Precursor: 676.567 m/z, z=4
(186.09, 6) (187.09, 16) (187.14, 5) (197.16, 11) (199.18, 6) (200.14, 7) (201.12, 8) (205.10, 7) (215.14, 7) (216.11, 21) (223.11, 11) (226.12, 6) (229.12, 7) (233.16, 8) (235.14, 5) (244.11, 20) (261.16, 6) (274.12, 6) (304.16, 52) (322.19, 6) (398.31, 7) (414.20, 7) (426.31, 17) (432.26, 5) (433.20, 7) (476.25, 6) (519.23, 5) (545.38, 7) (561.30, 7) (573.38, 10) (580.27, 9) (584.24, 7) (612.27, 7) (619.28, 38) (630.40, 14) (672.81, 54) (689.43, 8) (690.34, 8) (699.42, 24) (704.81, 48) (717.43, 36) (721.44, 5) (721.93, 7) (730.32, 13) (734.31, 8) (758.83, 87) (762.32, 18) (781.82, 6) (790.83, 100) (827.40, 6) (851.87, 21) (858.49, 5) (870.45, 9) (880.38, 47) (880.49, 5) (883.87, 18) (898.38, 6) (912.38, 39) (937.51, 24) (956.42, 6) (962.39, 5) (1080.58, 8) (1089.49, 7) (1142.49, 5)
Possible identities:
- KIALFGSYGWGDGQWM(+15.99)RDWEER [secure]
Modified residues: oxidation on M16 | Explained intensity: 79% | Bonds covered: 15 of 21 | Neutral mass: 2702.239 Da | Residues the ladder does not order: K1-L4, G13-Q14, M16-R17, E21-R22
Explained peaks:
ion	m/z
int. GQ	186.09
int. FG	205.10
int. GW-CO	216.11
int. LF-CO	233.16
int. GW	244.11
int. LF	261.16
y2	304.16
a4	398.31
b4	426.31
y3	433.20
y7^2+	519.23
a5	545.38
b5	573.38
y8-CH4SO^2+	580.27
y8^2+	612.27
y4	619.28
b6	630.40
y10-CH4SO^2+	672.81
a7	689.43
b7-H2O	699.42
y10^2+	704.81
b7	717.43
y11-CH4SO^2+	730.32
y5	734.31
y12-CH4SO^2+	758.83
y11^2+	762.32
y12-H2O^2+	781.82
y12^2+	790.83
y13-CH4SO^2+	851.87
y14-CH4SO^2+	880.38
b8	880.49
y13^2+	883.87
y14^2+	912.38
b9	937.51

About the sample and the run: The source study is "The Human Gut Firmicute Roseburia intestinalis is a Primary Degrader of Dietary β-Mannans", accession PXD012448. The biological source of the sample is Roseburia intestinalis L1-82. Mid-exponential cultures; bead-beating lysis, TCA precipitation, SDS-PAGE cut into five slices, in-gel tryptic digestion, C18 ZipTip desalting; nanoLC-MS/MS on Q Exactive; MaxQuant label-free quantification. Conditions of this sample: strain: L1-82; genome: PRJNA30005; medium: YCFA with 0.5% glucose; time: mid-exponential phase. The proteins underwent trypsin digestion. The instrument in this experiment was Q Exactive; ions were fragmented by HCD.